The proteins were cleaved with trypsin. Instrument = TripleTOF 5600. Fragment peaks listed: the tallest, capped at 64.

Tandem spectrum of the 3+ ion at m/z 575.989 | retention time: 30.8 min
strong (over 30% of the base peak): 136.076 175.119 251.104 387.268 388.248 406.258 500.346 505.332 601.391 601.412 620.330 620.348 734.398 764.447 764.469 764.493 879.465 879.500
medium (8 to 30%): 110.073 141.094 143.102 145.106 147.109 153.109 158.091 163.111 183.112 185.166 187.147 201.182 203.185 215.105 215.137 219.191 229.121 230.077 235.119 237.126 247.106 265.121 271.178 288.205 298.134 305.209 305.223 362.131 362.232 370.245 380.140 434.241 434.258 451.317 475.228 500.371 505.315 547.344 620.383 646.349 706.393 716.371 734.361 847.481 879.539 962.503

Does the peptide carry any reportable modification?
Reportable modification: yes; an iTRAQ 8-plex tag on the N-terminus.

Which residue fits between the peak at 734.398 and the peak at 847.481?
The separation is 113.083, consistent with leucine or isoleucine (L/I) at residue mass 113.084.

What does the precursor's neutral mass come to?
1724.945 Da, which is the difference m/z − 1.00728 multiplied by 3.

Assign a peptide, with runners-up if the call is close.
{"(+304.21)-TVDNIDYTIVLR": 0.99}

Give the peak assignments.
{"Y immonium": 136.08, "y1-NH3": 158.09, "y1": 175.12, "internal VD": 215.11, "internal TI": 215.14, "internal DN": 230.08, "y2-NH3": 271.18, "y2": 288.21, "y3-NH3": 370.25, "y3": 387.27, "b1": 406.26, "y4": 500.35, "b2": 505.33, "y5": 601.41, "b3": 620.35, "b4": 734.40, "y6": 764.47, "b5": 847.48, "y7": 879.50, "b6": 962.50}